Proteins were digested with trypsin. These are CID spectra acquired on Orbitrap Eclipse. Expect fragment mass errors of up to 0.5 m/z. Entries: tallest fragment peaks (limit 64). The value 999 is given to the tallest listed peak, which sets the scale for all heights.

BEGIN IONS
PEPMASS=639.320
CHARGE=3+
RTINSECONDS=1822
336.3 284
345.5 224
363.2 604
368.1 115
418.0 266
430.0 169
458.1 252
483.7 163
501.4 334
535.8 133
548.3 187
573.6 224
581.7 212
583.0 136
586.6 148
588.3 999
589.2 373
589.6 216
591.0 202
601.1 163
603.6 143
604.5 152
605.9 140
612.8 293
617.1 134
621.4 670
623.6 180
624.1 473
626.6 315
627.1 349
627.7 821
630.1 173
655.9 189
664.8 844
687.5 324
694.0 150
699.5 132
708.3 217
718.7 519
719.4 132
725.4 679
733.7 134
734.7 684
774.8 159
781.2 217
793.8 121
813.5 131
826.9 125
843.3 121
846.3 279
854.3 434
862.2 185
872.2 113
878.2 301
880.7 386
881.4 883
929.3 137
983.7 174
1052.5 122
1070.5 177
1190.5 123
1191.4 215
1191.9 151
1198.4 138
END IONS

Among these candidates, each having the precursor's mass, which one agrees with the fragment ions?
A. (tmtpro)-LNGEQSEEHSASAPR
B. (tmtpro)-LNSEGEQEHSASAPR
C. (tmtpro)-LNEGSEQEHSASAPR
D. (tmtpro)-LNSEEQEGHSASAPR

A = (tmtpro)-LNGEQSEEHSASAPR. A count of matched b and y ions gives 16 for A, 10 for B, 12 for C and 9 for D.

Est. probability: 99%
Ions assigned: 363.2 (y7++) | 501.4 (y5+) | 535.8 (y10++) | 588.3 (y6+) | 589.2 (y6+ isotope) | 664.8 (b9++ or y12++) | 699.5 (b10-H2O++) | 708.3 (b10++ or y7-NH3+) | 725.4 (y7+) | 846.3 (b5+) | 854.3 (y8+) | 1070.5 (y10+) | 1191.4 (b8+) | 1198.4 (y11+)